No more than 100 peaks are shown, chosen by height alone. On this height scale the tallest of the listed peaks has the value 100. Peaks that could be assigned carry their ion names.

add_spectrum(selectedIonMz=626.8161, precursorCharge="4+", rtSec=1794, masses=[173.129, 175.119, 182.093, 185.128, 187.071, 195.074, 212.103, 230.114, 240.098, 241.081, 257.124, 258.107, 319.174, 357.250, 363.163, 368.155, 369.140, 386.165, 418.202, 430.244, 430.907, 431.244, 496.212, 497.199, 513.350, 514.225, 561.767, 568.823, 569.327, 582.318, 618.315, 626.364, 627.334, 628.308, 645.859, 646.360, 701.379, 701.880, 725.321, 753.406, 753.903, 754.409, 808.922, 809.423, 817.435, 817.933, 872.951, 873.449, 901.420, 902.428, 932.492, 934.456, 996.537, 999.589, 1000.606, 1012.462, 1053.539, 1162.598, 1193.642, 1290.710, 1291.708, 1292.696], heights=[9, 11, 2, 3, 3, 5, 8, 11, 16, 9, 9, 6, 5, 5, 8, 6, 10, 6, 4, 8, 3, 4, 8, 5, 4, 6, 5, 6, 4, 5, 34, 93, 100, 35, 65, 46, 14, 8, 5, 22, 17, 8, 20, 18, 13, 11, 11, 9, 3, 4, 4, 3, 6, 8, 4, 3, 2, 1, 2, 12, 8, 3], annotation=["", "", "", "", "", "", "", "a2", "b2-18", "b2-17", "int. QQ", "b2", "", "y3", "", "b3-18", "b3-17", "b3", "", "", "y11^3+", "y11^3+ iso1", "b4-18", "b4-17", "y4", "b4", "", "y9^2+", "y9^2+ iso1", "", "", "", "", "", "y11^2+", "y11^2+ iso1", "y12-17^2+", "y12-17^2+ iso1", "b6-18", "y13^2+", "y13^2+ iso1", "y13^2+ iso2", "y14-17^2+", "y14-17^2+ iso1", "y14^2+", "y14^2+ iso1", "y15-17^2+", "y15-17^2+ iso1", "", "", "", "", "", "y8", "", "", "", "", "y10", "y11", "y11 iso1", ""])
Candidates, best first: {"QEQQQTQQSQPGHNQMLRPIK": 0.99}
Chemical formula: C103H170N36O35S; Theoretical neutral mass: 2503.2350 Da; Precursor mass error: +0.1 ppm; Intensity explained: 53%; Cleavages seen: 11 of 20; Species: Mus musculus; Residues whose order the peaks leave open: Q1-E2, Q5-Q7, S9-Q10, N14-L17, P19-K21

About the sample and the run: Taxon: Mus musculus. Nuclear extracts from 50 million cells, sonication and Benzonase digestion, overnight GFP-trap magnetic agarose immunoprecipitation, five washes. Sample details: material: nuclear extract; extract: GFP-trap immunoprecipitate. Protein cleavage by trypsin. Instrument: Q Exactive HF-X (fragmentation by HCD).